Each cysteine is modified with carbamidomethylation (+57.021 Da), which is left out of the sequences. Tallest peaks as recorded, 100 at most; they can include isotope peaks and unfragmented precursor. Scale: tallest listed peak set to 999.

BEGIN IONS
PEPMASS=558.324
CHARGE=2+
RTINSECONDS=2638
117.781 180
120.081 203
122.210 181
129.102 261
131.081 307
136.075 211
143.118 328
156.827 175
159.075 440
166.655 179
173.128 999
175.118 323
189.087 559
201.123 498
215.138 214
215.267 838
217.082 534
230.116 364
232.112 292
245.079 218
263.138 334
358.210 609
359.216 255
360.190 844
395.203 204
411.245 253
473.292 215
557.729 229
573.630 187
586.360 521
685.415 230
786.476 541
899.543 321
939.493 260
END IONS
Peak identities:
a2	189.087
y7	786.476
b2	217.082
y5	586.360
y1	175.118
y4	473.292
Candidate: SELTVLQAVR
Posterior probability: 99%
Modified residues: none
Elemental formula: C48H86N14O16
Calculated mass: 1114.6346 Da
Share of listed intensity explained: 22%
Backbone bonds with an ion: 5 of 9
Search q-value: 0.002
Order not shown by the fragments: S1-E2, T4-V5, Q7-V9

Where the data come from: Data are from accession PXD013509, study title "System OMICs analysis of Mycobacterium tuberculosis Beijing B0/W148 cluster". Species of origin: Mycobacterium tuberculosis. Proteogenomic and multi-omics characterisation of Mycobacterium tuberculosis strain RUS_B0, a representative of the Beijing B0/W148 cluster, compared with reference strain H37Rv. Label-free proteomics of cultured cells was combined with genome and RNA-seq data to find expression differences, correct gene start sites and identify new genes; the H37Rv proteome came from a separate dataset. The sample: material: cells; medium: Middlebrook 7H9 with OADC; extract: whole-cell lysate, in-gel trypsin digest. Digestion: trypsin. Tandem mass spectra were obtained on Q Exactive.